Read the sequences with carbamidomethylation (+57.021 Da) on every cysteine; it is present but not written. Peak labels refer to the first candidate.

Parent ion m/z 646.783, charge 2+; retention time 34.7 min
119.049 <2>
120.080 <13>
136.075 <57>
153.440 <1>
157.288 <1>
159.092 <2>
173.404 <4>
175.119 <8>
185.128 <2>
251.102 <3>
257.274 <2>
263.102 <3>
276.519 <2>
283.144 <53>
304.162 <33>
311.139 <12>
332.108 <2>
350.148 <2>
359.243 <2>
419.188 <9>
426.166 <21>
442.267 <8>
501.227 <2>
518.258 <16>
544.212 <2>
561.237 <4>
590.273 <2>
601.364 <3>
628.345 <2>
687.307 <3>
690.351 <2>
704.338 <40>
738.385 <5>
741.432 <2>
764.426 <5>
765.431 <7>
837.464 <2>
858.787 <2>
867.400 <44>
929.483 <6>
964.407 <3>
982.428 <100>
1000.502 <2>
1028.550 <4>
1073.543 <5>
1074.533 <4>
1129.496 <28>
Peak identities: 982.428 -> y7, 136.075 -> immonium Y, 283.144 -> a2, 867.400 -> y6, 704.338 -> y5, 304.162 -> y2, 1129.496 -> y8, 426.166 -> b3, 518.258 -> y4, 120.080 -> immonium F, 311.139 -> b2, 419.188 -> y3, 175.119 -> y1, 263.102 -> int FD, 687.307 -> y5-NH3, 964.407 -> y7-H2O, 350.148 -> int YW, 501.227 -> y4-NH3, 159.092 -> immonium W
Match: YFDYWVN(deam)ER - 99%
Formula: C62H77N13O18
Theoretical neutral mass: 1291.5510 Da
Explained intensity: 84%
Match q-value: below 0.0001
Protein's organism: Ferrimicrobium acidiphilum
Observed mass: 1291.551 Da

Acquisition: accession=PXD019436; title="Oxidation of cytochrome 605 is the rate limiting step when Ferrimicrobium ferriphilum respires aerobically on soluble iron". Source organism: Ferrimicrobium acidiphilum DSM 19497. The sample: strain: DSM 19497; material: cells. Digested with trypsin. Acquisition: HCD on Orbitrap Fusion.